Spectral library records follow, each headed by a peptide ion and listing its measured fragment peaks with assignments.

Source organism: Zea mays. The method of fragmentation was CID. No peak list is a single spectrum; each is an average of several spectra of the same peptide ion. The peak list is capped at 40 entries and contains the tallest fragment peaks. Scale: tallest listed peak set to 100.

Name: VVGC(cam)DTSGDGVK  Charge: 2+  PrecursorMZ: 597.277
<peaks>
199.140 2 b2;
256.160 2 b3;
303.197 4 y3;
333.080 2 internal GC(cam)D;
388.193 2 a4;
416.186 1 b4;
418.223 2 y4;
432.147 2 internal VGC(cam)D;
434.127 2 internal GC(cam)DT;
460.685 1 y9-H2O(2+);
469.690 4 y9(2+);
475.243 6 y5;
489.195 2 y10-H2O(2+);
498.200 3 y10(2+);
515.182 1;
531.214 2 b5;
538.730 1 y11-H2O(2+);
547.734 11 y11(2+);
552.727 2;
562.274 10 y6;
588.262 1 prec-H2O(2+);
604.251 1;
614.237 1;
632.248 1;
645.309 1 y7-H2O;
663.320 16 y7;
675.192 2;
694.207 1;
732.214 1;
750.226 2;
760.336 2 y8-H2O;
778.346 29 y8;
821.297 2;
831.282 2;
850.294 2;
938.375 12 y9;
948.359 1 b10;
977.387 5 y10-H2O;
995.396 100 y10;
1094.463 11 y11
</peaks>
Confidence in the match: confident, 99%

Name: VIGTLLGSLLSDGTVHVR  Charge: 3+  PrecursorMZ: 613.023
<peaks>
254.144 13;
343.227 7;
353.212 11 b4-H2O;
357.242 6;
367.227 5;
411.239 15 y3;
435.718 7 y8(2+);
456.310 8;
466.294 10 b5-H2O;
492.260 8 y9(2+);
498.321 5;
510.307 12 y4;
511.279 9;
529.291 7;
579.377 5 b6-H2O;
592.315 8 y11(2+);
596.366 5;
597.385 7 b6;
606.351 5;
611.352 8 y5;
620.826 28 y12(2+);
624.361 16;
668.372 45 y6;
677.367 31 y13(2+);
723.428 12 b8-H2O;
733.910 16 y14(2+);
737.446 10;
741.440 5 b8;
783.399 37 y7;
803.937 11 y16-H2O(2+);
812.943 49 y16(2+);
836.512 7 b9-H2O;
852.419 7 y8-H2O;
869.484 9 y17(2+);
870.429 100 y8;
983.513 51 y9;
1096.596 14 y10;
1183.626 10 y11;
1240.649 23 y12;
1353.730 5 y13
</peaks>
Confidence in the match: confident, 99%